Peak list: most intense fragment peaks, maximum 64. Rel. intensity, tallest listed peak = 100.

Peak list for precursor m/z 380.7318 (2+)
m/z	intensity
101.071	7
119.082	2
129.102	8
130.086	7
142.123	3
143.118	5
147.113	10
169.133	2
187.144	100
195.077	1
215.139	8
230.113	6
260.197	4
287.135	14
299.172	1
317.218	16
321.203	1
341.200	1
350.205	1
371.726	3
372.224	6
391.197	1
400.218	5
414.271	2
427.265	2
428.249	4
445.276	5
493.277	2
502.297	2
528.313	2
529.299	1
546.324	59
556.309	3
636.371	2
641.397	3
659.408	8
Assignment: TLTQGLK [secure]
Error: -0.0 ppm
Precursor neutral mass: 759.449 Da
Peaks accounted for: imm Q 101.071, y1-H2O 129.102, y1-NH3 130.086, y1 147.113, a2 187.144, b2 215.139, internal TQ 230.113, y2 260.197, internal TQG 287.135, internal QGL 299.172, y3 317.218, y6-H2O²⁺ 321.203, precursor-H2O²⁺ 371.726, internal LTQG 400.218, y4-H2O 427.265, y4-NH3 428.249, y4 445.276, y5-H2O 528.313, y5-NH3 529.299, y5 546.324, y6-H2O 641.397, y6 659.408

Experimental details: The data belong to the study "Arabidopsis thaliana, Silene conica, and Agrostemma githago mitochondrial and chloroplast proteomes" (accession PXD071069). Sample details: organism: Arabidopsis thaliana; strain: Col-0; material: purified chloroplasts from rosette leaves; time: about 9 weeks after sowing; medium: potting mix, short day (10 h light); extract: PreOmics iST lysis, S-trap tryptic digest. Protease: trypsin. The instrument in this experiment was Q Exactive HF; ions were fragmented by HCD.